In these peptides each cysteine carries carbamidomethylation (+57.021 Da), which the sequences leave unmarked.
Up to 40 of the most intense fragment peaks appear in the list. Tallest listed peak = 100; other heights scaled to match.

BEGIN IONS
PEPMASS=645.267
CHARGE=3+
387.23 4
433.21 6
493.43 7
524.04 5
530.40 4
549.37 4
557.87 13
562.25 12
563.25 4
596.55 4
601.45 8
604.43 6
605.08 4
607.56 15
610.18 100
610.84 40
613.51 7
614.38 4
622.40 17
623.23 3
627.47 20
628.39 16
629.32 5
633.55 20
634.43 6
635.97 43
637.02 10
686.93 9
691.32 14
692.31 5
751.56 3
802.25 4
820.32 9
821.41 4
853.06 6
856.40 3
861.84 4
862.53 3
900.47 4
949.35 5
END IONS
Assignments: y3 (433.21), y4 (562.25), y5 (691.32), y6 (820.32), y7 (949.35), y9++ (604.43), y13++ (861.84), y14+++ (607.56), b7 (856.40), b8++ (493.43), b9++ (557.87), b10++ (622.40), b11++ (686.93), y4 isotope (563.25), y5 isotope (692.31), y6 isotope (821.41)
Suggested sequence: NPTREEEEEEEEEER
Conf.: 99%
Mods: none; Molecular formula: C75H116N22O38; Backbone bonds with an ion: 9 of 14; Order taken from the database: T3-E6, E13-R15

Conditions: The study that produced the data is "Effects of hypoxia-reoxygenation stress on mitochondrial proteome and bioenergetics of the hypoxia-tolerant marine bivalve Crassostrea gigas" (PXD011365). The biological material was derived from Magallana gigas. Recorded for this sample: material: gill mitochondria; extract: phosphoprotein-enriched mitochondrial proteins. The protease here was trypsin. Fragment m/z values are accurate only to about 0.5.